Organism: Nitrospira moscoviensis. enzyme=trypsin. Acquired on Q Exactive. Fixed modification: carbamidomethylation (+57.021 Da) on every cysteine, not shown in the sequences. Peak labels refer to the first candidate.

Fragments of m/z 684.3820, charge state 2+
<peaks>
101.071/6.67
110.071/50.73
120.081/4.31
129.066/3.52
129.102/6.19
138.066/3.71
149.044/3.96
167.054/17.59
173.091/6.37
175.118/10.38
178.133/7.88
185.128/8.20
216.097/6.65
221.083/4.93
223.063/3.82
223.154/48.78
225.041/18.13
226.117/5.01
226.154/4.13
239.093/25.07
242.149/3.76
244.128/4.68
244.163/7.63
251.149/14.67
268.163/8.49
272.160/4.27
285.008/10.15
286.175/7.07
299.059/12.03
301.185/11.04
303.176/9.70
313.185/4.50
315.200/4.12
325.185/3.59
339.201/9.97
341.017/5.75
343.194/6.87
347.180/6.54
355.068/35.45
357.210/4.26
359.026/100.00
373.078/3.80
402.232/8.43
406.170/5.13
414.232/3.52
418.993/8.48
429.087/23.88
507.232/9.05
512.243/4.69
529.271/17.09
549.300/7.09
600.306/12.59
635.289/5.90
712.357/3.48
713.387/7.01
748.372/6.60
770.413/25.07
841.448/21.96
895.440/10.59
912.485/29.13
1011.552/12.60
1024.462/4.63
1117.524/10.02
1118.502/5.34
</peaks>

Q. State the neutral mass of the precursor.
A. M = (m/z − 1.00728) × 2 = 1366.749 Da.

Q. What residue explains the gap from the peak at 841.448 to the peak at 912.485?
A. Peak-to-peak difference 71.037; matches alanine (A), residue mass 71.037.

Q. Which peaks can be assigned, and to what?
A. {"101.07": "immonium Q", "175.12": "y1", "185.13": "b2", "226.12": "int. ATA-H2O", "242.15": "int. AVA", "244.13": "int. ATA", "268.16": "b3-H2O", "272.16": "int. TAV", "286.18": "b3", "303.18": "y2", "313.19": "int. AVAA", "339.20": "b4-H2O", "343.19": "int. ATAV", "357.21": "b4", "512.24": "y4-NH3", "529.27": "y4", "600.31": "y5", "713.39": "y6", "770.41": "y7", "841.45": "y8", "912.49": "y9", "1011.55": "y10"}

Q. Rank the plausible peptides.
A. IATAVAAGLAPEQR
Estimated confidence: 99%
Also possible: none
Probable second peptide in the scan: HINYQYFTGPK (2+), giving y2 244.16, b2 251.15, y3 301.19, y4 402.23, y5 549.30, y9 1117.52